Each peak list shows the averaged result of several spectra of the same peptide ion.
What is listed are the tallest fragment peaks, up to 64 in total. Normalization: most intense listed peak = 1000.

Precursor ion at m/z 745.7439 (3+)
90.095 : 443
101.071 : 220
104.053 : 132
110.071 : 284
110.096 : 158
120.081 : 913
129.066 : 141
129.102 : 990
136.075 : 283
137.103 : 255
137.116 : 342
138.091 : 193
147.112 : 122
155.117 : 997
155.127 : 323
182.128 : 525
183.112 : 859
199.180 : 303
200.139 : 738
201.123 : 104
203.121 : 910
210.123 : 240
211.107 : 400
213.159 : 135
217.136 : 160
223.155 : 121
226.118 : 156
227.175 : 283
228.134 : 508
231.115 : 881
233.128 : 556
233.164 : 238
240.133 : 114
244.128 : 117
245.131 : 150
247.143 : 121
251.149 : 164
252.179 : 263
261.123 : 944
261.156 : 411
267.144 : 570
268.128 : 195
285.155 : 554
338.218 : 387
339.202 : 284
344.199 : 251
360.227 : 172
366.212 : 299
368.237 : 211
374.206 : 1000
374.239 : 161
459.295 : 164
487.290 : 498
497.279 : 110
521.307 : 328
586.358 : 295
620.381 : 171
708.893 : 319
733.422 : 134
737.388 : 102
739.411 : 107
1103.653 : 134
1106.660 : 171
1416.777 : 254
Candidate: VMLLFTNPTDVER[+10.0083]LVEGGVK[+8.0142] - 90%
Modified residues: a heavy SILAC label on R13 and a heavy SILAC label on K20; Theoretical neutral mass: 2234.2100 Da; Bonds covered: 7 of 19; Stretches of unproven order: V1-M2, L4-N7, P8-D10, V11-V15, G17-V19
Assignments: immonium M at 104.053, immonium F at 120.081, y1-H2O+ at 137.116, y1+ at 155.127, a2+ at 203.121, b2+ at 231.115, b3+ at 344.199, y4+ at 368.237, int(LLF) at 374.239, y5+ at 497.279, y13++ at 708.893, y10+ at 1103.653, y13+ at 1416.777

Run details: The sample comes from Escherichia coli. Note that fragmentation was by HCD.